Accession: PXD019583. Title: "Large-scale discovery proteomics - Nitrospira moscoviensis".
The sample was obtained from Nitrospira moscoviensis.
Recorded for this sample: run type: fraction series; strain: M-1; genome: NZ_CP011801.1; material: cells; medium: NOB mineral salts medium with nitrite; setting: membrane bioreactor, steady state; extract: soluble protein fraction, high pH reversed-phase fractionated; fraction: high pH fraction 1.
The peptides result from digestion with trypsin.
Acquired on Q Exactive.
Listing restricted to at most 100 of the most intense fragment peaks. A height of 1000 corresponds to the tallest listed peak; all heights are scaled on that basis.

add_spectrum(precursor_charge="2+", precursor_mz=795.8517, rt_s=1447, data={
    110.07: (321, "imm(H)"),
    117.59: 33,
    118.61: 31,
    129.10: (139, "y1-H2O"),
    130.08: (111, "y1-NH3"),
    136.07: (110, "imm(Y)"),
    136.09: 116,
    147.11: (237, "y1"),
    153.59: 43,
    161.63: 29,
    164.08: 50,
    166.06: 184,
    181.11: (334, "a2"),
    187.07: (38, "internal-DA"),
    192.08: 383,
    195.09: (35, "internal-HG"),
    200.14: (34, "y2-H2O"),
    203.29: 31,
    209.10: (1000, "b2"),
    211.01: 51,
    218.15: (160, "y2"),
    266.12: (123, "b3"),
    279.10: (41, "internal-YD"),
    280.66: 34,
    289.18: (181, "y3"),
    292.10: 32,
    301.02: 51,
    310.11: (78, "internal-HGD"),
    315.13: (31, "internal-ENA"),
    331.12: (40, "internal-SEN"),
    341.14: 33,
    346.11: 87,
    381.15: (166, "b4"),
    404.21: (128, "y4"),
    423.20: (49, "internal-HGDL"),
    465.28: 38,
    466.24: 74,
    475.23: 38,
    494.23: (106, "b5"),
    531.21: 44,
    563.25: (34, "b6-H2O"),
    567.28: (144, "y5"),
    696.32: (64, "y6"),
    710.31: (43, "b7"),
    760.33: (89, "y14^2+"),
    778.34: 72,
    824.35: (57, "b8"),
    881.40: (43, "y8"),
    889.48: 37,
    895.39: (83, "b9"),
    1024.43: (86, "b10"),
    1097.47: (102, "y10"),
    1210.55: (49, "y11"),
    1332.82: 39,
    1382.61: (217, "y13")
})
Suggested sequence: AHGDLSENAEYDAAK
Probability: 99%
Other contenders: -
Modifications: none
Elemental formula: C66H99N19O27
Taxon: Nitrospira moscoviensis
Stretches of unproven order: S6-E7